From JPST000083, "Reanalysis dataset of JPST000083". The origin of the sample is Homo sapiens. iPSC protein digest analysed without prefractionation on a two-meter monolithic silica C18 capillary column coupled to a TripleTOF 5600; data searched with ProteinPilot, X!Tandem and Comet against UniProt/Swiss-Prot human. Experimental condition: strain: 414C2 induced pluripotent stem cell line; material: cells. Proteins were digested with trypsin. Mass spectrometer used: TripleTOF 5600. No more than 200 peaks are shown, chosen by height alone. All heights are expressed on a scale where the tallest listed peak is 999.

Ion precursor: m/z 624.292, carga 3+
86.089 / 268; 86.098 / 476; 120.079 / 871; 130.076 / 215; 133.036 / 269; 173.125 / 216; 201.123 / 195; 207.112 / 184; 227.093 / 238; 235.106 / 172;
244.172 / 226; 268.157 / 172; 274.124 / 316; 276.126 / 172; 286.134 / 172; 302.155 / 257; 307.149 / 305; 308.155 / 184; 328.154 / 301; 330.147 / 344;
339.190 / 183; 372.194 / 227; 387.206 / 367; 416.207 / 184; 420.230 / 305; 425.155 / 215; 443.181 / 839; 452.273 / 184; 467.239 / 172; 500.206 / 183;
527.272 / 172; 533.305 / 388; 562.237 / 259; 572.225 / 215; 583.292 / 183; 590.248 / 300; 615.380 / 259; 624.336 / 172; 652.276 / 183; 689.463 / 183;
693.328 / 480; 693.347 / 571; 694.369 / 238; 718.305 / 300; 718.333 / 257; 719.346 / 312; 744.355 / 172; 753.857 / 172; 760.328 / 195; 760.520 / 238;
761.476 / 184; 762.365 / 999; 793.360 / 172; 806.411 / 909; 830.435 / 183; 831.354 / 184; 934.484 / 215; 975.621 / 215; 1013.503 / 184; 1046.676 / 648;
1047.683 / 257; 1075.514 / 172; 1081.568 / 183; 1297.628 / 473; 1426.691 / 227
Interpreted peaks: y2 +C[Carbamidomethyl]K 307.149; y3 +L 420.230; y4 +L 533.305; y5 +C[Carbamidomethyl] 693.347; y6 +I 806.411; y7 +Q 934.484; y8 +F 1081.568; y10 +TD 1297.628; y11 +E 1426.691; y12++ +P 762.365; y12-NH3++ 753.857; b3-H2O 330.147; int PET 328.154; int IC[Carbamidomethyl]L 387.206; int PETD 443.181; int PETDF 590.248; int PETDFQ 718.305; imm. L/I 86.098; imm. F 120.079
Likeliest peptide: [Acetyl]-ASFPETDFQIC[Carbamidomethyl]LLC[Carbamidomethyl]K 99%
Monoisotopic mass: 1869.8641 Da; Matched intensity: 45%; Backbone bonds with an ion: 10 of 14; Protein: E3 ubiquitin-protein ligase TRIM71 (TRIM71, Q2Q1W2); Position in protein: 2-16